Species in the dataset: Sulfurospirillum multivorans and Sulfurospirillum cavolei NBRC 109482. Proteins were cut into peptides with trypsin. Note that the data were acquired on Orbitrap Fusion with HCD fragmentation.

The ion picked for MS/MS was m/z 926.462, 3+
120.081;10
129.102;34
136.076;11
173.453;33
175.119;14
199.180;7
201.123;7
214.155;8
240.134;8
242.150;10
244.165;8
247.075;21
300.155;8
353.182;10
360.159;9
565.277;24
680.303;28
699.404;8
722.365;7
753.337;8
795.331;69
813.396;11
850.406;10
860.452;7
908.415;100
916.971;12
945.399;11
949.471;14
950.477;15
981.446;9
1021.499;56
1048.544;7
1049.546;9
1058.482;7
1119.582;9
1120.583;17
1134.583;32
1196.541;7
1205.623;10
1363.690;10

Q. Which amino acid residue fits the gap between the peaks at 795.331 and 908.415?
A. The residue mass of leucine or isoleucine (L/I) is 113.084, which matches the gap of 113.084.

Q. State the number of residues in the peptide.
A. Residues: 25.

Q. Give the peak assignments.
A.
* 175.119 = y1
* 565.277 = y5
* 680.303 = y6
* 795.331 = y7
* 908.415 = y8
* 1021.499 = y9
* 1134.583 = y10
* 1205.623 = y11
* 1363.690 = y13
* 860.452 = y16 2+
* 247.075 = b2
* 360.159 = b3
* 945.399 = b8
* 1058.482 = b9
* 1049.546 = b19 2+
* 813.396 = b15-H2O 2+

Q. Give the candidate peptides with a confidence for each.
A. MDINDDQILKVEGTALILDDSMTAR (secure)
Probable second peptide in the scan: QIQFDVAVVEGGDVFAR/2 at m/z 925.48, with b2 242.150, y8 850.406, y9 949.471, y10 1048.544, y11 1119.582